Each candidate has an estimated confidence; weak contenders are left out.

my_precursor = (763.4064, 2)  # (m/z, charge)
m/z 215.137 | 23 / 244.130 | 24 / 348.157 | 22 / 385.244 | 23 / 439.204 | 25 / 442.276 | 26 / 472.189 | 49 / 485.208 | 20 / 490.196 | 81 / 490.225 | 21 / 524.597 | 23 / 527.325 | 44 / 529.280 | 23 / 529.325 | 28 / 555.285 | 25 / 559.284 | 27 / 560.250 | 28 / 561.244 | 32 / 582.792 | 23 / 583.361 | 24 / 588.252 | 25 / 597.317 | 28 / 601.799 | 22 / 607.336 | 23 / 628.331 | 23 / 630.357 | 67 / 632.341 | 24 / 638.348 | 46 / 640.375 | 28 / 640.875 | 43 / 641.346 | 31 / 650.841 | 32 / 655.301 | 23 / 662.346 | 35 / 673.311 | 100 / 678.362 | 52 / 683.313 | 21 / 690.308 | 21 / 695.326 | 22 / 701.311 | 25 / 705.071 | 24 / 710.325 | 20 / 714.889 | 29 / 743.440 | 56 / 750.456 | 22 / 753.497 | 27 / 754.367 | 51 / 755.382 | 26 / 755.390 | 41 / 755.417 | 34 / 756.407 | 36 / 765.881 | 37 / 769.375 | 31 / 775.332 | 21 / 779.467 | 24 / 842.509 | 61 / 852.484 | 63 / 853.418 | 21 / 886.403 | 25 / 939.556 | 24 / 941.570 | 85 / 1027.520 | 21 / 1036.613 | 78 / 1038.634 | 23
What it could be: {"MDDKPGELIPAALR": "very likely"}
Elemental formula: C66H112N18O21S
Precursor error: +0.8 ppm
Matched intensity: 18%
Source protein: Fumarate hydratase class I (CE91St7_21190, A0A076IRW1)
Stretches of unproven order: M1-D2, D3-K4, G6-E7, P10-R14
Fragment annotation:
527.325  y5
753.497  y7
939.556  y9
1036.613  y10
640.375  y12++
490.196  b4
886.403  b8
472.189  b4-H2O
640.875  y12++ isotope

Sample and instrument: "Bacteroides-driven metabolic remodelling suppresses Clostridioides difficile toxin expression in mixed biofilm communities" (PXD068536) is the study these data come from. Organism: Phocaeicola dorei CL02T00C15. Experimental condition: strain: CL02T00C15; medium: SAB+ broth. Protease: trypsin. The experiment used timsTOF Pro as its mass spectrometer.